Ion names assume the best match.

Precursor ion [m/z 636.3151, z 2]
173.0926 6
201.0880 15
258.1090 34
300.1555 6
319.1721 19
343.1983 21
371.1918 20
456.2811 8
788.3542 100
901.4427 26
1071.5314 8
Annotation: 788.3542 is y7, 258.1090 is b3, 901.4427 is y8, 343.1983 is a4, 371.1918 is b4, 319.1721 is y3, 201.0880 is b2, 1071.5314 is y10, 173.0926 is a2, 300.1555 is internal-EGL
Assignment: AEGLLPEQDGSR
Posterior probability: 90%
Calculated mass: 1270.6153 Da; Precursor error: +0.2 ppm; Cleavages seen: 5 of 11; Order not shown by the fragments: A1-E2, P6-D9, G10-R12

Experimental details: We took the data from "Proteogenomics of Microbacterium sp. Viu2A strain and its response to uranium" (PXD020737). The sample material stems from Microbacterium sp. Conditions of this sample: strain: Viu2A. The proteins had been digested by trypsin. Measured on Q Exactive HF.